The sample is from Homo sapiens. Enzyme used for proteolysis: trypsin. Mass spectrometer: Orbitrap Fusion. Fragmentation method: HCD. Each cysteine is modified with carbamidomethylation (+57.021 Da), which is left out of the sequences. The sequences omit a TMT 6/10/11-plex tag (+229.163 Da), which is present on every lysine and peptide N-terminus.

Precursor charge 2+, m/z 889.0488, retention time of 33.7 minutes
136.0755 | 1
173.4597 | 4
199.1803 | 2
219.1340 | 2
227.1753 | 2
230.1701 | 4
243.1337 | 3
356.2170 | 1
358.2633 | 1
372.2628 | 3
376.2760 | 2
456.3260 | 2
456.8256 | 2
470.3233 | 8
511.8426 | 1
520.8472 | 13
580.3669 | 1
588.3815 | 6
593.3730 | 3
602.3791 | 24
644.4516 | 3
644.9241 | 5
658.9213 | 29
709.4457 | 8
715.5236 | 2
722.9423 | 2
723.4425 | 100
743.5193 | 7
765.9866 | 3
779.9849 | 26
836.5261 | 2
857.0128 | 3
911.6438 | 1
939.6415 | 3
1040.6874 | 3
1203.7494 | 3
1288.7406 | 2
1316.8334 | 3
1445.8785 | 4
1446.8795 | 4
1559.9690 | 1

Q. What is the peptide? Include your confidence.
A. GKVPVTYLELLS
Confidence: secure, 99%

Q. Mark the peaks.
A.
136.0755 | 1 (immonium Y)
173.4597 | 4 (unknown)
199.1803 | 2 (internal-LL-CO)
219.1340 | 2 (y2)
227.1753 | 2 (internal-LL)
230.1701 | 4 (whole tag)
243.1337 | 3 (internal-LE)
356.2170 | 1 (internal-LEL)
358.2633 | 1 (unknown)
372.2628 | 3 (unknown)
376.2760 | 2 (unknown)
456.3260 | 2 (unknown)
456.8256 | 2 (unknown)
470.3233 | 8 (unknown)
511.8426 | 1 (b6-H2O^2)
520.8472 | 13 (b6^2)
580.3669 | 1 (unknown)
588.3815 | 6 (unknown)
593.3730 | 3 (b7-H2O^2)
602.3791 | 24 (b7^2)
644.4516 | 3 (b2)
644.9241 | 5 (unknown)
658.9213 | 29 (b8^2)
709.4457 | 8 (unknown)
715.5236 | 2 (a3)
722.9423 | 2 (unknown)
723.4425 | 100 (b9^2)
743.5193 | 7 (b3)
765.9866 | 3 (unknown)
779.9849 | 26 (b10^2)
836.5261 | 2 (b11^2)
857.0128 | 3 (unknown)
911.6438 | 1 (a5)
939.6415 | 3 (b5)
1040.6874 | 3 (b6)
1203.7494 | 3 (b7)
1288.7406 | 2 (unknown)
1316.8334 | 3 (b8)
1445.8785 | 4 (b9)
1446.8795 | 4 (b9+i)
1559.9690 | 1 (unknown)

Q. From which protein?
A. Endophilin-B2 (SH3GLB2, Q9NR46), residues 384 to 395.

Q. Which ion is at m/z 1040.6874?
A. It is b6 at m/z 1040.6874: the first 6 residues (GKVPVT), charge 1+.

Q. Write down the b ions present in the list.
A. b2, b3, b5, b6, b7, b8, b9, b10 and b11.

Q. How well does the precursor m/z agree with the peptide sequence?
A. Error +1.6 ppm vs. calculated m/z 889.0474.